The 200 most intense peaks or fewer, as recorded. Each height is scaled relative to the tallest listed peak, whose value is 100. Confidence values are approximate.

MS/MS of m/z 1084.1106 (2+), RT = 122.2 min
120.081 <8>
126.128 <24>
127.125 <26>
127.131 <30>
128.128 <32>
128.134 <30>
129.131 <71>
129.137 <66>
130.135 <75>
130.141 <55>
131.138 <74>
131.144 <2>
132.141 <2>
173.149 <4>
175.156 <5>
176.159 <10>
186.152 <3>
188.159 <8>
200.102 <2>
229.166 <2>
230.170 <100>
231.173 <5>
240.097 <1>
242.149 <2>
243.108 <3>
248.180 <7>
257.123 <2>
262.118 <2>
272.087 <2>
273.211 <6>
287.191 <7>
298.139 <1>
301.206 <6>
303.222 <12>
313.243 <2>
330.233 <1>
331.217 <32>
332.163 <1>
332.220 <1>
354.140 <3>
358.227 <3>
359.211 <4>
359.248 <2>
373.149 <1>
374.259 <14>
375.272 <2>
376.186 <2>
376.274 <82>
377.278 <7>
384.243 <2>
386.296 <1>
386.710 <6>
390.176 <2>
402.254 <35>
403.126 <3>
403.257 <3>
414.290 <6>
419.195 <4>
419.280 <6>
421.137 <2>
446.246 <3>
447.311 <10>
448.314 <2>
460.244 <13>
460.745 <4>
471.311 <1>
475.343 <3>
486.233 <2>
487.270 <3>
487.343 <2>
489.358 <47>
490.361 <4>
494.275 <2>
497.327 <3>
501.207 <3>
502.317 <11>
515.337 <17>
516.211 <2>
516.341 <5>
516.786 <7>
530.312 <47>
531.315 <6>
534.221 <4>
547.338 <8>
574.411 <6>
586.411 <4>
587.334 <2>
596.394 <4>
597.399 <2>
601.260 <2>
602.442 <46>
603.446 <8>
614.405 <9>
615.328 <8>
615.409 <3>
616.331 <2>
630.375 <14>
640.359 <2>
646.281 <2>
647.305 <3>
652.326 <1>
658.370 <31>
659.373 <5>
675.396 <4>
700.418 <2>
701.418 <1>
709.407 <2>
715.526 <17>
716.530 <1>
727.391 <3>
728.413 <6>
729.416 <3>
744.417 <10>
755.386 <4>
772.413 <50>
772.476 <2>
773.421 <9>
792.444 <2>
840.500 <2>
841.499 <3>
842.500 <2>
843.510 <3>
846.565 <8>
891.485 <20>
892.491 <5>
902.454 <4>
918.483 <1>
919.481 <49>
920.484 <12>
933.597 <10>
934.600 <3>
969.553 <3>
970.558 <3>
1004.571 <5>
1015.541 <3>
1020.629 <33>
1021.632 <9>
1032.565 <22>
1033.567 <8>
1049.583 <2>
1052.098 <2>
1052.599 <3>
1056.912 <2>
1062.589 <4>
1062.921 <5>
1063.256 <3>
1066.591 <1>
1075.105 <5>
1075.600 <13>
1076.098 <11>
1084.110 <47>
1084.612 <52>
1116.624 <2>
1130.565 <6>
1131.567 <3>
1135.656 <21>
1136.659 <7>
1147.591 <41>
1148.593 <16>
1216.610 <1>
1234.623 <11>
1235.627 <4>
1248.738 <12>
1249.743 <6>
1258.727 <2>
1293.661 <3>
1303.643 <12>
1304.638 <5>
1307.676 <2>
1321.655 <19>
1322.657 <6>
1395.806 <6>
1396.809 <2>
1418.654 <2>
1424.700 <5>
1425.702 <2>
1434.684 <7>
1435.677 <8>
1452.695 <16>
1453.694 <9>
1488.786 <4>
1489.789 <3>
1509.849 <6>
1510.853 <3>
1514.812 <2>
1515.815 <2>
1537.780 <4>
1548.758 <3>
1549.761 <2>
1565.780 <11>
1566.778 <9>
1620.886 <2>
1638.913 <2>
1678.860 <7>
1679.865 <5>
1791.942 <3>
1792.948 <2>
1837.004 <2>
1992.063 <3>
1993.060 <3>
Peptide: [+229.1629]-TAQQNFIDSSMILLK[+229.1629] (prob. 99%)
Mods: a TMT 6/10/11-plex tag on the N-terminus and a TMT 6/10/11-plex tag on K15; Calculated monoisotopic mass: 2166.2124 Da; Precursor error: -2.7 ppm; Bond coverage: 14 of 14; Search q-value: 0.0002; Source protein: Chitinase-like protein Idgf1 (Idgf1, Q8MM24); Species: Drosophila melanogaster; Observed mass: 2166.207 Da
Peak assignments:
120.081  imm F
126.128  reporter ion
127.125  reporter ion
127.131  reporter ion
128.128  reporter ion
128.134  reporter ion
129.131  reporter ion
129.137  reporter ion
130.135  reporter ion
130.141  reporter ion
131.138  reporter ion
131.144  reporter ion
132.141  reporter ion 13C
200.102  AQ internal
230.170  whole tag
231.173  whole tag 13C
243.108  QN internal
257.123  QQ internal
262.118  NF internal
303.222  a1
331.217  b1
332.163  SMI internal
332.220  b1 13C
359.248  y1-NH3
374.259  a2
376.186  FID internal
376.274  y1
377.278  y1 13C
384.243  b2-H2O
390.176  QNF internal
402.254  b2
403.257  b2 13C
419.195  SSMI internal
421.137  DSSM internal
489.358  y2
490.361  y2 13C
502.317  a3
530.312  b3
531.315  b3 13C
602.442  y3
603.446  y3 13C
630.375  a4
640.359  b4-H2O
658.370  b4
659.373  b4 13C
715.526  y4
716.530  y4 13C
744.417  a5
755.386  b5-NH3
772.413  b5
773.421  b5 13C
846.565  y5
891.485  a6
892.491  a6 13C
902.454  b6-NH3
919.481  b6
920.484  b6 13C
933.597  y6
934.600  y6 13C
1004.571  a7
1015.541  b7-NH3
1020.629  y7
1021.632  y7 13C
1032.565  b7
1033.567  b7 13C
1075.105  p-H2O++
1075.600  p-NH3++
1076.098  p-NH3++ 13C
1084.110  p++
1084.612  p++ 13C
1130.565  b8-NH3
1131.567  b8-NH3 13C
1135.656  y8
1136.659  y8 13C
1147.591  b8
1148.593  b8 13C
1216.610  b9-H2O
1234.623  b9
1235.627  b9 13C
1248.738  y9
1249.743  y9 13C
1293.661  a10
1303.643  b10-H2O
1304.638  b10-H2O 13C
1321.655  b10
1322.657  b10 13C
1395.806  y10
1396.809  y10 13C
1424.700  a11
1425.702  a11 13C
1434.684  b11-H2O
1435.677  b11-NH3
1452.695  b11
1453.694  b11 13C
1509.849  y11
1510.853  y11 13C
1537.780  a12
1548.758  b12-NH3
1549.761  b12-NH3 13C
1565.780  b12
1566.778  b12 13C
1620.886  y12-NH3
1678.860  b13
1679.865  b13 13C
1791.942  b14
1792.948  b14 13C
1837.004  y14
Apparently also in the isolation window: [+229.1629]-ALTVPELTQQM[+15.9949]FDAK[+229.1629] (2+, m/z 1083.60): b2 414.290, y2 447.311, b3 515.337, b4 614.405, y4 709.407, b6 840.500

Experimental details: This sample is of Drosophila melanogaster origin. The sample: run type: fraction series; strain: w1118; material: thorax (skeletal muscle), male; mixed conditions: age 1 week and 8 weeks; fraction: 2. The proteins underwent trypsin digestion. Mass spectrometer: Orbitrap Fusion. Fragmentation method: HCD.